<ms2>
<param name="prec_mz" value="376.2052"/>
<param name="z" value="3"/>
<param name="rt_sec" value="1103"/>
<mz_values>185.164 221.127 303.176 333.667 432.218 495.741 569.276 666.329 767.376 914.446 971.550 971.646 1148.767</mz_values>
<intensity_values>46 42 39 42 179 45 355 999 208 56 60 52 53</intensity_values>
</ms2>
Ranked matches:
  VIFTPHEQR: 99%
Mods: none
Mass error: +0.6 ppm
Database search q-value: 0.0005
Protein match: Kinesin-like protein (SS50377_14110, V6LQY3)
Species: Spironucleus salmonicida
Measured neutral mass: 1125.594 Da
Ion assignments: a2 = 185.164, y2 = 303.176, y5^2 = 333.667, y3 = 432.218, y4 = 569.276, y5 = 666.329, y6 = 767.376, y7 = 914.446

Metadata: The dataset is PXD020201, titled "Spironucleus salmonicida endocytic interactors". This sample is of Spironucleus salmonicida origin. Sample details: extract: native anti-HA co-immunoprecipitation eluate. The proteins underwent trypsin digestion. Note that the instrument was Orbitrap Fusion Lumos.